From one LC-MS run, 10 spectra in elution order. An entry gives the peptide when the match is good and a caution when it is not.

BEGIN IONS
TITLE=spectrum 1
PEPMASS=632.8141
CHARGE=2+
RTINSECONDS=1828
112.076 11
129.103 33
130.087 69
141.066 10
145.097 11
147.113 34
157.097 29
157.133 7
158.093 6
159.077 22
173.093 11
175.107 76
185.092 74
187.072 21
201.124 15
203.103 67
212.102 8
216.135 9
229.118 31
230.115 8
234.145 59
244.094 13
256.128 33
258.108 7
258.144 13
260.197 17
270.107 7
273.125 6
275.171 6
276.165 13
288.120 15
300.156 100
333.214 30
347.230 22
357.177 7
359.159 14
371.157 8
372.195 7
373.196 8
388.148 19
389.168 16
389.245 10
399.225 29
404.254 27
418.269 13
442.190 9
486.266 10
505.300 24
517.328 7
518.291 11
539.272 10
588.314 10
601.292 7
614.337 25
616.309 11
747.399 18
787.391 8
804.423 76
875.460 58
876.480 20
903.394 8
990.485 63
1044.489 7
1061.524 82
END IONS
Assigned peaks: y1 +K 147.113 | y2 +L 260.197 | y3 +S 347.230 | y4 +A 418.269 | y5 +S 505.300 | y7 +NQ 747.399 | y8 +G 804.423 | y9 +A 875.460 | y10 +D 990.485 | y11 +A 1061.524 | b2 +TT 203.103 | b4 +AD 389.168 | y1-18 129.103 | y1-17 130.087 | y8-17 787.391 | y11-17 1044.489 | b2-18 185.092 | b3-18 256.128 | b4-18 371.157 | b5-18 442.190 | a2 175.107 | SA-18 internal 141.066 | TA-28 internal 145.097 | SA internal 159.077 | TA internal 173.093 | AD internal 187.072 | SL internal 201.124 | DAG internal 244.094 | ADA internal 258.108 | TAD-18 internal 270.107 | TAD internal 288.120 | TADA internal 359.159
Interpretation: TTADAGNQSASLK selected as M+1 (very high, 99%)
Bonds covered: 10 of 12
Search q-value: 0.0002
Source protein: Integrator complex subunit 12 (INTS12, A0A8V0XXG2)
Stretches of unproven order: N7-Q8

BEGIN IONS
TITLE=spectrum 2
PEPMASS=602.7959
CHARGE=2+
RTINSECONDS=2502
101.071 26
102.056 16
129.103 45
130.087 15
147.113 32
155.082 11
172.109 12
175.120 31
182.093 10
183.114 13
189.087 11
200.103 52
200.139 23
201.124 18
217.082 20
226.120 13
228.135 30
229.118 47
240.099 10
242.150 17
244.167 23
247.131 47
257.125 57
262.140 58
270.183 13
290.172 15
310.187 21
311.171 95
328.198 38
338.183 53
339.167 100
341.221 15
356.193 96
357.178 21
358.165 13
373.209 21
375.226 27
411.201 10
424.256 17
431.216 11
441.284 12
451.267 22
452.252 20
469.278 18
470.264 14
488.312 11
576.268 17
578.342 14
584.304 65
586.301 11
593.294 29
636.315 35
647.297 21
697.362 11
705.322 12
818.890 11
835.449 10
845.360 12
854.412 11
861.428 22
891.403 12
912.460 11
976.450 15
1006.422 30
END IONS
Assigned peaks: y1 +K 147.113 | y5 576.268 | y6 +A 647.297 | y8 +TL 861.428 | y8^2 431.216 | y9 +D 976.450 | b2 +QV 228.135 | y1-18 129.103 | y1-17 130.087 | a1 101.071 | a2 200.139 | precursor-18^2 593.294 | Imm-E 102.056
Interpretation: QVDTLAEENGK selected as M+1 (low, 55%)

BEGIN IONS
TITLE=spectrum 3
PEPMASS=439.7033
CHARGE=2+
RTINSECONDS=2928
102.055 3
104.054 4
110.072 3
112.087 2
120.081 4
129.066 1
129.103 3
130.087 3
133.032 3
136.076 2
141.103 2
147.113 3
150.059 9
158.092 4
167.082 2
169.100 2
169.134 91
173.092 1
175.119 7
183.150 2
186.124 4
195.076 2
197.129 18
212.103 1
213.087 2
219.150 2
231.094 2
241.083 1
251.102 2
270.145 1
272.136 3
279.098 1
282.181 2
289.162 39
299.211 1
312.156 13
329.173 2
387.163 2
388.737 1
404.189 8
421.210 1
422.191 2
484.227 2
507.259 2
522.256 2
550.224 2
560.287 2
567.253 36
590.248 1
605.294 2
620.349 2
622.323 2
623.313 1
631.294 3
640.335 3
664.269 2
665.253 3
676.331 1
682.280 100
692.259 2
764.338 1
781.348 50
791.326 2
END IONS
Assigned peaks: y1 +R 175.119 | y3 +GG 289.162 | y4 +D 404.189 | y5 +Y 567.253 | y6 +D 682.280 | y7 +V 781.348 | b2 +PV 197.129 | b3 +D 312.156 | b5 +YD 590.248 | y1-17 158.092 | y3-17 272.136 | y4-17 387.163 | y5-17 550.224 | y6-18 664.269 | y6-17 665.253 | a2 169.134 | DY-28 internal 251.102 | DY internal 279.098 | Imm-R-17 112.087 | Imm-Y 136.076
Interpretation: PVDYDGGR (very high, 99%)
Bonds covered: 6 of 7
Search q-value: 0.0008
Specificity: one end was not made by the enzyme
Stretches of unproven order: none

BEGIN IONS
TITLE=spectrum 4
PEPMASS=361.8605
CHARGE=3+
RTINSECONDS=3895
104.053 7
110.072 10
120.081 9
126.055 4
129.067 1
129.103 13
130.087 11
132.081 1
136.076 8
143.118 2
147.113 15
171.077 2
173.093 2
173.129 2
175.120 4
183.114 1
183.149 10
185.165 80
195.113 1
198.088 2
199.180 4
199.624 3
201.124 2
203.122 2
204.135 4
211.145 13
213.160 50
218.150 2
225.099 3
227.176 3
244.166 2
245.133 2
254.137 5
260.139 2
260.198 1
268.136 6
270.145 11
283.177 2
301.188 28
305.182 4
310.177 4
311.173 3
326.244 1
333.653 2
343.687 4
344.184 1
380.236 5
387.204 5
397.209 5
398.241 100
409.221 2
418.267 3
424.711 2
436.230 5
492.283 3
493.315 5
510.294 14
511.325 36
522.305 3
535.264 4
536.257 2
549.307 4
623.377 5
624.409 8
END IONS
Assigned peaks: y1 +K 147.113 | y2 +A 218.150 | y3 +S 305.182 | y4 +L 418.267 | y5 +M 549.307 | y6^2 +H 343.687 | y7^2 +S 387.204 | b2 +QS(-h2o) 198.088 | b3 +L 311.173 | b5 +SH 535.264 | b5^2 268.136 | b6^2 +M 333.653 | y1-18 129.103 | y1-17 130.087 | y2-17 201.124 | b8-18^2 424.711 | a3 283.177 | Imm-M 104.053 | Imm-H 110.072
Interpretation: QS(-h2o)LSHMLSAK (moderate, 80%); or QSLS(-h2o)HMLSAK (very low, 5%)
The doubt is over which residue is modified.

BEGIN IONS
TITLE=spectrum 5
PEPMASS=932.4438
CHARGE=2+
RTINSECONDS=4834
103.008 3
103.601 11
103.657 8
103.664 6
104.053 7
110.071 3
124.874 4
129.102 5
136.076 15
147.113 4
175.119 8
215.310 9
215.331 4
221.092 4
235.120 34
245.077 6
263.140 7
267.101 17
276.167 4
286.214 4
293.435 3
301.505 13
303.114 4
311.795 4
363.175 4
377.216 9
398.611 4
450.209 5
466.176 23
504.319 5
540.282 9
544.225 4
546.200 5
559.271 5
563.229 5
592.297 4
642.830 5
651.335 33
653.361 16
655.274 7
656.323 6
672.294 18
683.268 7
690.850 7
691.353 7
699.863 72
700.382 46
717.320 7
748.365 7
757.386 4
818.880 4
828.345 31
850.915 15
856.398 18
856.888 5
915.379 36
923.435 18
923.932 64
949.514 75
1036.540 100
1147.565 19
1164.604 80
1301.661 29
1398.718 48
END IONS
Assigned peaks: y1 +R 175.119 | y2 +T 276.167 | y3 +T 377.216 | y4 +Y 540.282 | y5 +L 653.361 | y8 +PAQ 949.514 | y9 +S 1036.540 | y10 +Q 1164.604 | y11 +H 1301.661 | y11^2 651.335 | y12 +P 1398.718 | y12^2 699.863 | y15^2 +GMN 850.915 | b2 +YG 221.092 | b4 +MN 466.176 | b5 +P 563.229 | b7 +HQ 828.345 | b8 +S 915.379 | y10-17 1147.565 | y12-18^2 690.850 | y12-17^2 691.353 | y13-17^2 748.365 | b5-17 546.200 | b6-17 683.268 | precursor-18^2 923.435 | precursor-17^2 923.932 | PH internal 235.120 | GMN internal 303.114 | PHQS internal 450.209 | Imm-M 104.053 | Imm-H 110.071 | Imm-Y 136.076
Interpretation: YGMNPHQSPAQLYTTR (very high, 99%)
Bonds covered: 12 of 15
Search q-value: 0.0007
Stretches of unproven order: M3-N4, P9-Q11

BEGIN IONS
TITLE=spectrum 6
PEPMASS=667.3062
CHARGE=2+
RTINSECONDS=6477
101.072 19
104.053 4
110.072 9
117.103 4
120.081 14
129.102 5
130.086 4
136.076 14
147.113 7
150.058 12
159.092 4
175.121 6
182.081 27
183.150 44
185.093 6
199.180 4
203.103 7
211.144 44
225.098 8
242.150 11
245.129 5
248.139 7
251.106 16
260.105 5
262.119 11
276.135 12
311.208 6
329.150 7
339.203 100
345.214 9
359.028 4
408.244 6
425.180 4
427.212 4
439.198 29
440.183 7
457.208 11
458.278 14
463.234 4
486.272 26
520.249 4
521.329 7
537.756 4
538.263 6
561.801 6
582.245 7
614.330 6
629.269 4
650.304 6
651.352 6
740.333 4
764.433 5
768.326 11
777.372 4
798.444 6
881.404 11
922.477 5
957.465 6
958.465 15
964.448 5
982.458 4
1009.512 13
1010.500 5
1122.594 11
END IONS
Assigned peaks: y1 +M 150.058 | y2 +T 251.106 | y9^2 537.756 | b2 +VC(cam) 260.105 | b5 +ANH 582.245 | b6 +W 768.326 | b7 +I 881.404 | b8 +T 982.458 | b8-18 964.448 | a6 740.333 | Imm-M 104.053 | Imm-H 110.072 | Imm-W 159.092
Interpretation: VC(cam)ANHWITTTM (high, 90%)
Bonds covered: 7 of 10
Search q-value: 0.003
Specificity: one end was not made by the enzyme
Stretches of unproven order: V1-C2, A3-H5

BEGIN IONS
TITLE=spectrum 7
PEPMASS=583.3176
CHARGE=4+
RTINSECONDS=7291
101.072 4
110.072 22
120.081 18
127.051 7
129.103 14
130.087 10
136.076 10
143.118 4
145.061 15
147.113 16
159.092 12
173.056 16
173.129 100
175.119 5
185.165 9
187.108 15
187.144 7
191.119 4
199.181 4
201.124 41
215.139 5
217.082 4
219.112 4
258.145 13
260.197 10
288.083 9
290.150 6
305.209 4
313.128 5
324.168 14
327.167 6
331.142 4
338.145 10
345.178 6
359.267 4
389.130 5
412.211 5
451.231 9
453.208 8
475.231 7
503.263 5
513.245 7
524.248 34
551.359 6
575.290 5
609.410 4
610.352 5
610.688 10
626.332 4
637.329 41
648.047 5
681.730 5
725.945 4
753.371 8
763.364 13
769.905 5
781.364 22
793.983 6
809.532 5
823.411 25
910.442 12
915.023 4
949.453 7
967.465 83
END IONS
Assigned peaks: y1 +K 147.113 | y2 +I 260.197 | y3 +V 359.267 | y5 +HL 609.410 | y5^2 305.209 | y7 +TV 809.532 | y16^2 915.023 | y16^3 610.352 | y17^3 +L 648.047 | y18^3 +T 681.730 | b2 +DG 173.056 | b3 +D 288.083 | b4 +T 389.130 | y1-18 129.103 | y1-17 130.087 | a2 145.061 | Imm-Q 101.072 | Imm-H 110.072 | y16^3 isotope 610.688
Interpretation: DGDTLNQHGIK(cam)DGLTVHLVIK (low, 45%); or DGDTLNQH(cam)GIKDGLTVHLVIK (very low, 20%)
The doubt is over which residue is modified.

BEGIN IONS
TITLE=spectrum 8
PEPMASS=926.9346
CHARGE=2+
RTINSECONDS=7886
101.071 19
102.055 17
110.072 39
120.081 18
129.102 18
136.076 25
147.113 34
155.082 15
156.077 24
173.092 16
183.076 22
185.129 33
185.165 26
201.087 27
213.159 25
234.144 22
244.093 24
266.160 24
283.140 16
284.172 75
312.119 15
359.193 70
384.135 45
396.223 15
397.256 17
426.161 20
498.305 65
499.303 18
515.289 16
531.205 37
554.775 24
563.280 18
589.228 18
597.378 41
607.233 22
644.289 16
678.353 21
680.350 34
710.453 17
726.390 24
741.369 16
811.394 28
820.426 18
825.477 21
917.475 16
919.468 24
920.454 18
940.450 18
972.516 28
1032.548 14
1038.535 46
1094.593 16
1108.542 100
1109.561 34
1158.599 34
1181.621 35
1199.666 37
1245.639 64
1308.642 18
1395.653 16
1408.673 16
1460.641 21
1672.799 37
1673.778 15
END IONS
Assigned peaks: y1 +K 147.113 | y2 +H 284.172 | y3 +I 397.256 | y4 +T 498.305 | y5 +V 597.378 | y6 +I 710.453 | y7 +D 825.477 | y8 +M(ox) 972.516 | y9 +W 1158.599 | y10 +S 1245.639 | y11 +Y 1408.673 | b2 +EA 201.087 | b5 +ENY 607.233 | y1-18 129.102 | y2-18 266.160 | y9-64 1094.593 | b2-18 183.076 | b3-18 312.119 | b4-18 426.161 | b5-18 589.228 | a1 102.055 | a2 173.092 | Imm-H 110.072 | Imm-Y 136.076
Interpretation: EAENYSWM(ox)DIVTIHK selected as M+1 (very high, 99%)
Bonds covered: 12 of 14
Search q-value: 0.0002
Source protein: Acireductone dioxygenase (ADI1, Q5ZL43)
Stretches of unproven order: E1-A2, E3-N4

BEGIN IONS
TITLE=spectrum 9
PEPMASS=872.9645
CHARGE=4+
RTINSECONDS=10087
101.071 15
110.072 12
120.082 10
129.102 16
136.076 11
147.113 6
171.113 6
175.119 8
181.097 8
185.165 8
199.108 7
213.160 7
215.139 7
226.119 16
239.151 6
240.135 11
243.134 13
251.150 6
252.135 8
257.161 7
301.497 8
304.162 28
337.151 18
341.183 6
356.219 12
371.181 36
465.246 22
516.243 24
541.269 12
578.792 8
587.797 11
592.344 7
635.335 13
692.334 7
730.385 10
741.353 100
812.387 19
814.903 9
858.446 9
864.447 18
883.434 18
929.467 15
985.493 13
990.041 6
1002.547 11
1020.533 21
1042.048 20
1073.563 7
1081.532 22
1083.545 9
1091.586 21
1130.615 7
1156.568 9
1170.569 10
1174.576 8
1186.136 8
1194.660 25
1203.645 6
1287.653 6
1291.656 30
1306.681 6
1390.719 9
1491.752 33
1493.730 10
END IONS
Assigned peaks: y1 +R 175.119 | y2 +E 304.162 | y4 +PD 516.243 | y6 +PQ 741.353 | y6^2 371.181 | y7 +A 812.387 | y8 +A 883.434 | y10 +PT 1081.532 | y10^2 541.269 | y14 1491.752 | y15^2 +H 814.903 | y18^2 +LDL 985.493 | y19^2 +L 1042.048 | y20^2 +V 1091.586 | b23^2 1203.645 | b3-18 337.151 | b4-18 465.246 | b7-18 730.385 | b8-18 858.446 | b12-18 1174.576 | b12-18^2 587.797 | b13-18 1287.653 | b19-17^2 990.041 | b22-17^2 1130.615 | b23-18^2 1194.660 | a2 199.108 | LV-28 internal 185.165 | LV internal 213.160 | TL internal 215.139 | PQ internal 226.119 | AAP internal 240.135 | LE internal 243.134 | LH internal 251.150 | QK internal 257.161 | PTAA internal 341.183 | Imm-Q 101.071 | Imm-H 110.072
Interpretation: EPQKPPAQASGTLVLLDLHPALEPTAAPQPDER selected as M+2 (high, 90%)
Bonds covered: 12 of 32
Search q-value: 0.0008
Source protein: Smoothelin (SMTN, A0A8V0ZU10)
Stretches of unproven order: E1-L13, L16-L18, P20-E23, P24-T25, P28-Q29, P30-D31

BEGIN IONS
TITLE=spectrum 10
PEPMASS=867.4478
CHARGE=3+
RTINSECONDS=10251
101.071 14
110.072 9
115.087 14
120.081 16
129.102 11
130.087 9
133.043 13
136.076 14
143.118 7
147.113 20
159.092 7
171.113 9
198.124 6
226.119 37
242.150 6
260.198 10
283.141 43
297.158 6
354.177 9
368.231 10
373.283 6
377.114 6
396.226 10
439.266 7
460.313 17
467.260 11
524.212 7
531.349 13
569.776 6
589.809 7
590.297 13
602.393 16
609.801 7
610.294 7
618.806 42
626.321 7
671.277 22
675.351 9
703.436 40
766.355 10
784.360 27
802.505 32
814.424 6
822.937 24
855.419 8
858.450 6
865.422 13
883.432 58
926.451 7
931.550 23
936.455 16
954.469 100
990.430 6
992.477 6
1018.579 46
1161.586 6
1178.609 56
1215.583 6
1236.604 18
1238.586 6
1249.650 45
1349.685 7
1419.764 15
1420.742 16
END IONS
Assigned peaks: y1 +K 147.113 | y2 +I 260.198 | y3 +L 373.283 | y4 +S 460.313 | y5 +A 531.349 | y6 +A 602.393 | y7 +T 703.436 | y8 +V 802.505 | y9 +E 931.550 | y10 +S 1018.579 | y11 +C(cam) 1178.609 | y11^2 589.809 | y12 +A 1249.650 | y14 +GL 1419.764 | y16^2 +PQ 822.937 | y17^2 +A 858.450 | b4 524.212 | b5 +F 671.277 | b6 +L 784.360 | b7 +V 883.432 | b8 +A 954.469 | b10^2 +PQ 590.297 | b11 +G 1236.604 | b11^2 618.806 | b12 +L 1349.685 | b12^2 675.351 | b13 +A 1420.742 | y1-18 129.102 | y1-17 130.087 | y16-17^2 814.424 | b6-18 766.355 | b7-18 865.422 | b8-18 936.455 | b10-18 1161.586 | b11-18^2 609.801 | b11-17^2 610.294 | VA-28 internal 143.118 | VA internal 171.113 | PQ-28 internal 198.124 | PQ internal 226.119 | GLA internal 242.150 | PQG internal 283.141 | APQ internal 297.158 | APQG internal 354.177 | C(cam)SE internal 377.114 | VAPQ internal 396.226 | PQGLA internal 467.260 | Imm-Q 101.071 | Imm-H 110.072 | Imm-F 120.081 | Imm-C(cam) 133.043
Interpretation: EQEHFLVAPQGLAC(cam)SEVTAASLIK selected as M+2 (very high, 99%)
Bonds covered: 19 of 23
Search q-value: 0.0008
Source protein: Adducin 2 (ADD2, A0A8V0ZA30)
Stretches of unproven order: E1-H4, P9-Q10

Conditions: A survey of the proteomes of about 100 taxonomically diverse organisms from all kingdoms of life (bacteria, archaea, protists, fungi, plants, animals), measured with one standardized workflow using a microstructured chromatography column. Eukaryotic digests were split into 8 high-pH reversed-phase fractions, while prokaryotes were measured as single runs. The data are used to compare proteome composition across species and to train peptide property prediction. The sample: organism: Gallus gallus; fraction: high-pH fraction 7. Protease used: trypsin. The instrument was Q Exactive, and the fragmentation method was HCD.